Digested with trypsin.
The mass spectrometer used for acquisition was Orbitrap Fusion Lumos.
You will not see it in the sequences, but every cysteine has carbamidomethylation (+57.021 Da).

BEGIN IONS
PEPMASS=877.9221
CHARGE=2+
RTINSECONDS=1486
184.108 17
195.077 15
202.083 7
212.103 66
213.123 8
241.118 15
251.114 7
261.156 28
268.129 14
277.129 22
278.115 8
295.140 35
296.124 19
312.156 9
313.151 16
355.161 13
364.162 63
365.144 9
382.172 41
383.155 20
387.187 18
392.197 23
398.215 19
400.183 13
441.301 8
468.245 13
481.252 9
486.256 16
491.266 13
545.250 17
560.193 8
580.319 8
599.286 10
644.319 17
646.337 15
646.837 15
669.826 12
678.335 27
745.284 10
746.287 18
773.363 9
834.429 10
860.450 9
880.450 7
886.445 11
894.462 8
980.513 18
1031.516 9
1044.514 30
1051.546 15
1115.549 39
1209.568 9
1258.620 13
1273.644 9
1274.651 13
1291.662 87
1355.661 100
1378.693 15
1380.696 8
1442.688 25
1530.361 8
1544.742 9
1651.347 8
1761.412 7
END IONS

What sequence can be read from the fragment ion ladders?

Precursor m/z 877.9221 at 2+ works out to 1753.830 Da neutral mass.

In the y series, reading runs from the C-terminus and begins at water plus a proton (19.018):
y2 261.156: +242.138 = tentatively E + L/I, or K + N, order unknown
y3 398.215: +137.059 = H
y4 545.250: +147.035 = M(+15.99)
y5 644.319: +99.069 = V
y6 773.363: +129.044 = E
y7 886.445: +113.082 = L/I
y9 1044.514: +158.069 = tentatively A + S, or G + T, order unknown
y10 1115.549: +71.035 = A
y11 1258.620: +143.071 = E(+14.02)
y12 1355.661: +97.041 = P
y13 1442.688: +87.027 = S
MH+ exceeds the last y ion by 312.15, corresponding to residues not identified by this step

b ladder, read from the N-terminal end, beginning with a proton (1.007):
b2 212.103: +211.096 = tentatively N + P, order unknown
b3 313.151: +101.048 = T
b4 400.183: +87.032 = S

These singly charged ions give only part of the sequence: [211.096]TSPE[+14.0157]A[158.069]LEVM[+15.9949]H[242.138]. I and L are not distinguished.

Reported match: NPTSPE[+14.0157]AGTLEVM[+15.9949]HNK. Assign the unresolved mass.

211.096: NP, 211.096 by calculation
158.069: GT, 158.069 by calculation
242.138: NK, 242.138 by calculation
Whole peptide: calculated 1753.830 Da, measured 1753.830.

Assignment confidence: highly likely
Assignments: 261.156 (y2 +NK), 398.215 (y3 +H), 545.250 (y4 +M[+15.9949]), 644.319 (y5 +V), 773.363 (y6 +E), 886.445 (y7 +L), 1044.514 (y9 +GT), 1115.549 (y10 +A), 1258.620 (y11 +E[+14.0157]), 1355.661 (y12 +P), 678.335 (y12^2+), 1442.688 (y13 +S), 212.103 (b2 +NP), 313.151 (b3 +T), 400.183 (b4 +S), 481.252 (y4-CH4SO), 580.319 (y5-CH4SO), 980.513 (y9-CH4SO), 1051.546 (y10-CH4SO), 1291.662 (y12-CH4SO), 646.337 (y12-CH4SO^2+), 669.826 (y12-NH3^2+), 1378.693 (y13-CH4SO), 195.077 (b2-NH3), 295.140 (b3-H2O), 296.124 (b3-NH3), 382.172 (b4-H2O), 383.155 (b4-NH3), 1544.742 (b15-CH4SO), 184.108 (a2), 213.123 (internal PE[+14.0157]-CO), 241.118 (internal PE[+14.0157]), 312.156 (internal PE[+14.0157]A), 646.837 (y12-CH4SO^2+ isotope)